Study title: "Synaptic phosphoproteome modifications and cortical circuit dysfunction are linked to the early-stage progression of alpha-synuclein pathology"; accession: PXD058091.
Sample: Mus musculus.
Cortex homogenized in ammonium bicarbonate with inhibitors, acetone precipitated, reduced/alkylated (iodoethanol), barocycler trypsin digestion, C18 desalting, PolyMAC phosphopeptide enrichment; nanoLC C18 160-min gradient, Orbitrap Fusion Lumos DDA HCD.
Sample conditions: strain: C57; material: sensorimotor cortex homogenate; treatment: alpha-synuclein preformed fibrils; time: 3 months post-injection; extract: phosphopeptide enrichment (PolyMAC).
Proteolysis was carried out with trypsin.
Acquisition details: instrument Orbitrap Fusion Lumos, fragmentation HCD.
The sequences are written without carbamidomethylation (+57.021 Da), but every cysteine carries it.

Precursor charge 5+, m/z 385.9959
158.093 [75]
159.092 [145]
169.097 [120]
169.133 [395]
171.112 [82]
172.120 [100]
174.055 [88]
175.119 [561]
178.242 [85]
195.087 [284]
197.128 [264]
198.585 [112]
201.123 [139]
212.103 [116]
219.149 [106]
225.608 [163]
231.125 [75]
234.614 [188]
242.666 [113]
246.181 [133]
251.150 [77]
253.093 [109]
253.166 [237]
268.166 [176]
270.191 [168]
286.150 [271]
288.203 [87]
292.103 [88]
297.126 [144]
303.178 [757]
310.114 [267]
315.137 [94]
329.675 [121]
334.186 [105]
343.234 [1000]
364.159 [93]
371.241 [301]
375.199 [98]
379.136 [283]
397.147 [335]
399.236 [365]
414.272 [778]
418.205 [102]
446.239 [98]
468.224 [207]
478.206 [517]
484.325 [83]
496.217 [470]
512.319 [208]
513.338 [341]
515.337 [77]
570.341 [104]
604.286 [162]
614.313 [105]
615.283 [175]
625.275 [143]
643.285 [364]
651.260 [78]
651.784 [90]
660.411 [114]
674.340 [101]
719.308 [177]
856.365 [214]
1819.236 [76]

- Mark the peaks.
  303.178: y2
175.119: y1
496.217: int DDKH
399.236: b3
371.241: a3
286.150: y2-NH3
253.166: b2-NH3
856.365: y6
512.319: b4
719.308: y5
270.191: b2
604.286: y4
159.092: Imm-W
418.205: y3
484.325: a4
158.093: y1-NH3

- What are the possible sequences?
  IREILSDDKHDWDQR (prob. 99%)

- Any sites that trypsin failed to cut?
  It contains 2, located after R2 and K9.

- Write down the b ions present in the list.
  b2, b3 and b4.

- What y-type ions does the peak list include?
  y1, y2, y3, y4, y5 and y6.

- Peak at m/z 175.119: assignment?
  The peak at m/z 175.119 is y1: the last residue (R), charge 1+.